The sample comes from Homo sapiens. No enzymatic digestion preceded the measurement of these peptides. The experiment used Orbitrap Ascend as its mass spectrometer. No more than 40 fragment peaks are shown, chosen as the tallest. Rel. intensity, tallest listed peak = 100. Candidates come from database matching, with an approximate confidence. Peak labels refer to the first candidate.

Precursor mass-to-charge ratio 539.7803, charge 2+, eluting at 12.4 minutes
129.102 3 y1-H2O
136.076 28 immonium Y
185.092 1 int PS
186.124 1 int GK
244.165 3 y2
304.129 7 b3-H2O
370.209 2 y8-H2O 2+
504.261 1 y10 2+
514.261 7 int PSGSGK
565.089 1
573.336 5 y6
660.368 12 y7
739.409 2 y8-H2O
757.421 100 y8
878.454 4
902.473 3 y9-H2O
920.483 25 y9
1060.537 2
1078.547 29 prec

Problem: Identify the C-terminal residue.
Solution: K, lysine.

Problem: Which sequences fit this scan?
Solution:
1) ASYPSGSGKPK - 0.99

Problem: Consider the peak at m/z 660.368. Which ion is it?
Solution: Identity of m/z 660.368: y7 - the last 7 residues (SGSGKPK), charge 1+.

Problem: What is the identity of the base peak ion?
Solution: The ion y8 gives the peak at m/z 757.421; it corresponds to the last 8 residues (PSGSGKPK), charge 1+.

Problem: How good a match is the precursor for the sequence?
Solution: The expected m/z is 539.7800, making the error +0.5 ppm.

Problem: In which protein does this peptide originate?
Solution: AMP deaminase 2 (AMPD2, Q01433), residues 2 to 12.